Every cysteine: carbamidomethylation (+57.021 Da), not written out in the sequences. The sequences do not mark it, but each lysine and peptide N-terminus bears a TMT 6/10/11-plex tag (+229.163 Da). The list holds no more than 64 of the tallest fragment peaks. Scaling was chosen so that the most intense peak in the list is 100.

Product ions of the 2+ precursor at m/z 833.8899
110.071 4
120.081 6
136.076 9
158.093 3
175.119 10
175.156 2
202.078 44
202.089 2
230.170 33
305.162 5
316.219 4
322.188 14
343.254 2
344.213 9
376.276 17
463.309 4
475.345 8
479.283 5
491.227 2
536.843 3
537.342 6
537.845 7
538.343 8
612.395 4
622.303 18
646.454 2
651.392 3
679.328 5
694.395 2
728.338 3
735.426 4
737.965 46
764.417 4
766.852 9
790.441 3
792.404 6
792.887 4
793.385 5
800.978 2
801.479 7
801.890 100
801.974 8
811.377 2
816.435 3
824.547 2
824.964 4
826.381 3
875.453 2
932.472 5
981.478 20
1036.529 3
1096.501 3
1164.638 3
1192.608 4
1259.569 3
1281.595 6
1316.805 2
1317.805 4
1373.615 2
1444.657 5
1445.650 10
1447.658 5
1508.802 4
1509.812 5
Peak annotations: y1 +R (175.119); y2 +F (322.188); y6 (728.338); b1 +N (344.213); b3 +YD (622.303); b4 +G (679.328); b5 +L (792.404); y1-NH3 (158.093); y2-NH3 (305.162); y4-NH3 (491.227); y7-CH4SO (811.377); y9-CH4SO (981.478); y10-CH4SO (1096.501); y11-CH4SO (1259.569); b7-CH4SO (932.472); b10-CH4SO (1281.595); a1 (316.219); a2 (479.283); a5 (764.417); precursor-CH4SO++ (801.890); imm. F (120.081); imm. Y (136.076); whole tag (230.170)
Match: NYDGLM(ox)GYGEFR
Match confidence: confident, 99%
Molecular formula: C71[13C]4H108N17[15N]O23S
Precursor error: -0.4 ppm
Bond coverage: 7 of 11
Residues the ladder does not order: Y2-D3, G7-E10

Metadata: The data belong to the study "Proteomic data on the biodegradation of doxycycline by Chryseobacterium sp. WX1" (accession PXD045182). The sample derives from Chryseobacterium sp. P567. Sample details: strain: WX1; material: cells; time: 24 h; medium: doxycycline degradation medium. Proteolysis was carried out with trypsin. Instrument = Orbitrap Exploris 480; fragmentation = HCD.